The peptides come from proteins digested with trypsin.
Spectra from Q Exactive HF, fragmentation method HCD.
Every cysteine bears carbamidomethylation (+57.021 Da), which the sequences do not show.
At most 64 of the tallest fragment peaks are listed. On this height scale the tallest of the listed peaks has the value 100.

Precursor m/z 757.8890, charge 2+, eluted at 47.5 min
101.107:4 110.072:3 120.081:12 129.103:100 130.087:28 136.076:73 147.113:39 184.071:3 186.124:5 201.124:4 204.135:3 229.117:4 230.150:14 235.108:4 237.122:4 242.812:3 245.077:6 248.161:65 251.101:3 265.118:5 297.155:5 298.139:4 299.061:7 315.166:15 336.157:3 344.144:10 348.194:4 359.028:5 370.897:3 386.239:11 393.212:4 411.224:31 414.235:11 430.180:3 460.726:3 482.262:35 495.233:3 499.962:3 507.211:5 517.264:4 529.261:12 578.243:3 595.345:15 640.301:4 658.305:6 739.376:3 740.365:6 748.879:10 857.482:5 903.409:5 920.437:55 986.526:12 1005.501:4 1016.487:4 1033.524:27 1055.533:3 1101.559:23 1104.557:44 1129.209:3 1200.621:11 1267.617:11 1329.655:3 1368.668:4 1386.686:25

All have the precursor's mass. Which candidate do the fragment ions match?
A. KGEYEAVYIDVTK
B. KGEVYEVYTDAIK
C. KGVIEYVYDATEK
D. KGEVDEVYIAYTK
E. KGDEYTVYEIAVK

The answer is D.

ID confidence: near certain, 99%
Fragment annotation: 147.113 is y1, 248.161 is y2, 411.224 is y3, 482.262 is y4, 595.345 is y5, 857.482 is y7, 986.526 is y8, 1101.559 is y9, 1200.621 is y10, 1329.655 is y11, 1386.686 is y12, 186.124 is b2, 315.166 is b3, 414.235 is b4, 529.261 is b5, 658.305 is b6, 920.437 is b8, 460.726 is b8++, 1033.524 is b9, 517.264 is b9++, 1104.557 is b10, 1267.617 is b11, 1368.668 is b12, 129.103 is y1-H2O, 130.087 is y1-NH3, 230.150 is y2-H2O, 393.212 is y3-H2O, 297.155 is b3-H2O, 298.139 is b3-NH3, 640.301 is b6-H2O, 903.409 is b8-NH3, 1016.487 is b9-NH3, 101.107 is a1, 386.239 is a4, 748.879 is precursor-H2O++, 201.124 is internal-EV-CO, 229.117 is internal-EV, 235.108 is internal-AY, 237.122 is internal-YT-CO, 245.077 is internal-DE, 265.118 is internal-YT, 336.157 is internal-AYT, 344.144 is internal-EVD, 348.194 is internal-YIA, 507.211 is internal-DEVY, 136.076 is immonium Y